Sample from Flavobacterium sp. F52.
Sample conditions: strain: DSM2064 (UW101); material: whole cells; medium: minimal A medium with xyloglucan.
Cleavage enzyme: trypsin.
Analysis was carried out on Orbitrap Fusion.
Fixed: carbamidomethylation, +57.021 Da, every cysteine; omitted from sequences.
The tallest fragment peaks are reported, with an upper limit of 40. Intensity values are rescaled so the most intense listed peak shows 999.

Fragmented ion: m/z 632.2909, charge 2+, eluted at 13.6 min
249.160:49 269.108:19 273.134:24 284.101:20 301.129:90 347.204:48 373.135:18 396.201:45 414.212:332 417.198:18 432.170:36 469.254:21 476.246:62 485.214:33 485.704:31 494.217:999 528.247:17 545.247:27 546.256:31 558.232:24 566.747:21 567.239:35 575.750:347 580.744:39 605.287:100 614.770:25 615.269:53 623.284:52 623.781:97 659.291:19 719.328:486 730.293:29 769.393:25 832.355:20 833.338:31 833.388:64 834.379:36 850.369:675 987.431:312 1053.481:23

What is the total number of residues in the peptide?
A total of 10 residues.

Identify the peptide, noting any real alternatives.
  IYHMNEEATR, 99%

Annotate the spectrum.
249.160 [a2], 269.108 [int HM], 273.134 [int YH-CO], 301.129 [int YH], 347.204 [y3], 373.135 [int NEE], 396.201 [b3-H2O], 414.212 [b3], 432.170 [int YHM], 476.246 [y4], 485.214 [y8-H2O 2+], 485.704 [b8-H2O 2+], 494.217 [y8 2+], 545.247 [b4], 566.747 [y9-H2O 2+], 567.239 [y9-NH3 2+], 575.750 [y9 2+], 605.287 [y5], 623.284 [parent-H2O 2+], 623.781 [parent-NH3 2+], 659.291 [b5], 719.328 [y6], 832.355 [y7-H2O], 833.338 [y7-NH3], 850.369 [y7], 987.431 [y8]